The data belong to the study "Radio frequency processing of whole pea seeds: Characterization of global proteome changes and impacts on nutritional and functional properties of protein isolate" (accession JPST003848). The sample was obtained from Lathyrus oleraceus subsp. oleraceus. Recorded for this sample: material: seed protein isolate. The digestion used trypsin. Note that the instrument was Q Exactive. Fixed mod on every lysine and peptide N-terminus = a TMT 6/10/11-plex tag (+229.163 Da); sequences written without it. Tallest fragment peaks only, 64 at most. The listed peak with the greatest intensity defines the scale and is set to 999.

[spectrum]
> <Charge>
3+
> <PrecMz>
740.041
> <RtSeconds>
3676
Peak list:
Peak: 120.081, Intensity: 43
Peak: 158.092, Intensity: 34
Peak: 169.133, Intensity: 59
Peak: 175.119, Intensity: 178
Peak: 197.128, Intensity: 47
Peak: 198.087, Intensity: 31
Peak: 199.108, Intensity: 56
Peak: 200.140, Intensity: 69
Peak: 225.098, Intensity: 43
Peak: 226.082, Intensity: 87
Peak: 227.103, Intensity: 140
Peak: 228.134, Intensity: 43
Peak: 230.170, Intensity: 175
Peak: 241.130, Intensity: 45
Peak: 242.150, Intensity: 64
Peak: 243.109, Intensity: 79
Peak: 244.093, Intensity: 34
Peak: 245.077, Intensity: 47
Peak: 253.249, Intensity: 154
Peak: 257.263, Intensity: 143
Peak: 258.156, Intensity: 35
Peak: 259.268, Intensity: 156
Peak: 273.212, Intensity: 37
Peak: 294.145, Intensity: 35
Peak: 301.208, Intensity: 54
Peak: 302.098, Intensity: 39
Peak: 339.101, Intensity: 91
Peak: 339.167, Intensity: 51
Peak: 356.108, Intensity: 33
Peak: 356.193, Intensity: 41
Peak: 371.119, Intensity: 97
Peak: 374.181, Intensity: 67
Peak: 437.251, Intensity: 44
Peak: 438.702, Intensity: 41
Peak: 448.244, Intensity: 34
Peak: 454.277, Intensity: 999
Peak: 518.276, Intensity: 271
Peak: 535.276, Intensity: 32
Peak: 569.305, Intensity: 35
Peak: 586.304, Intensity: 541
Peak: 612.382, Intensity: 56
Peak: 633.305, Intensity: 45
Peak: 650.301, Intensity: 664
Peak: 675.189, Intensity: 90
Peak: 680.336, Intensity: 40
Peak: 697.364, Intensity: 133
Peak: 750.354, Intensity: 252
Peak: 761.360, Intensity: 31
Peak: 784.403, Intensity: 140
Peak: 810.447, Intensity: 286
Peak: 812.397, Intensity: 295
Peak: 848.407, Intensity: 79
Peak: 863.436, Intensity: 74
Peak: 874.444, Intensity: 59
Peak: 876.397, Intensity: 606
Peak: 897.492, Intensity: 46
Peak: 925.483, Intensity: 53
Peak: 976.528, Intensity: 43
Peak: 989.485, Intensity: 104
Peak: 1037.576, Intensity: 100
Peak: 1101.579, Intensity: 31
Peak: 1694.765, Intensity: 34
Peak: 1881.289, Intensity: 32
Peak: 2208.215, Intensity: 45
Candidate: AM(ox)SDPEIQNILQDPVM(ox)R [99%]
Modified residues: oxidation on M2 and oxidation on M16
Chemical formula: C90[13C]4H157N24[15N]O32S2
Calculated monoisotopic mass: 2217.0972 Da
Share of listed intensity explained: 65%
Bond coverage: 12 of 16
Measured neutral mass: 2217.101 Da
Order not shown by the fragments: P5-E6, N9-I10, P14-M16
Peaks accounted for:
m/z 158.092: y1-NH3
m/z 175.119: y1
m/z 230.170: cleaved tag
m/z 258.156: y2-CH4SO
m/z 273.212: a1
m/z 301.208: b1
m/z 356.193: int IQN
m/z 448.244: b2
m/z 454.277: y4-CH4SO
m/z 518.276: y4
m/z 535.276: b3
m/z 569.305: y5-CH4SO
m/z 586.304: b4-CH4SO
m/z 633.305: y5
m/z 650.301: b4
m/z 697.364: y6-CH4SO
m/z 761.360: y6
m/z 810.447: y7-CH4SO
m/z 812.397: b6-CH4SO
m/z 848.407: a6
m/z 874.444: y7
m/z 876.397: b6
m/z 925.483: b7-CH4SO
m/z 989.485: b7
m/z 1037.576: y9-CH4SO
m/z 1101.579: y9